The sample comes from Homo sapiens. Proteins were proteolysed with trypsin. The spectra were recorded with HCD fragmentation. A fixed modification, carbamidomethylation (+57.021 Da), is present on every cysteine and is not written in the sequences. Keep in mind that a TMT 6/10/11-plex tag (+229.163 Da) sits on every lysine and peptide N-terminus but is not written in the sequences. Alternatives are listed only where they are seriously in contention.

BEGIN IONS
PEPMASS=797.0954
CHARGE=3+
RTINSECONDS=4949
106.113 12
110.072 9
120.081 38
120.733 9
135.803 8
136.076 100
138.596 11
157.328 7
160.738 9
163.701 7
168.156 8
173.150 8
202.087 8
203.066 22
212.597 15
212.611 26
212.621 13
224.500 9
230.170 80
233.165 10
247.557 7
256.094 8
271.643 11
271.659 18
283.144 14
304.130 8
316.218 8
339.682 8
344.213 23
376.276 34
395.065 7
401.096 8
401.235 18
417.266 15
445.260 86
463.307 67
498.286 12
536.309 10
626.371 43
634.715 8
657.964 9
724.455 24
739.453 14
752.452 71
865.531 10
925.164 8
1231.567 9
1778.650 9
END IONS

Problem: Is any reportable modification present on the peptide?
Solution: No.

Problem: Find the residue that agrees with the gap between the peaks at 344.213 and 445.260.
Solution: The gap is 101.047, which matches threonine (T), residue mass 101.048.

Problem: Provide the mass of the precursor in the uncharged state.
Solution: Applying (m/z − 1.00728) × 3 yields 2388.264 Da.

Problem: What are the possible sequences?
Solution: NTPPILDSDGTYFLYSK (firm, 99%)

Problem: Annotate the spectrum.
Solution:
m/z 376.276: y1
m/z 463.307: y2
m/z 626.371: y3
m/z 739.453: y4
m/z 344.213: b1
m/z 445.260: b2
m/z 752.452: b5
m/z 865.531: b6
m/z 316.218: a1
m/z 417.266: a2
m/z 724.455: a5
m/z 203.066: internal DS
m/z 536.309: internal PPILD
m/z 120.081: immonium F
m/z 136.076: immonium Y
m/z 230.170: intact tag

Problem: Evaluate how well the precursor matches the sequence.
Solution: Taking 797.0946 as the calculated m/z, the error equals +1.0 ppm.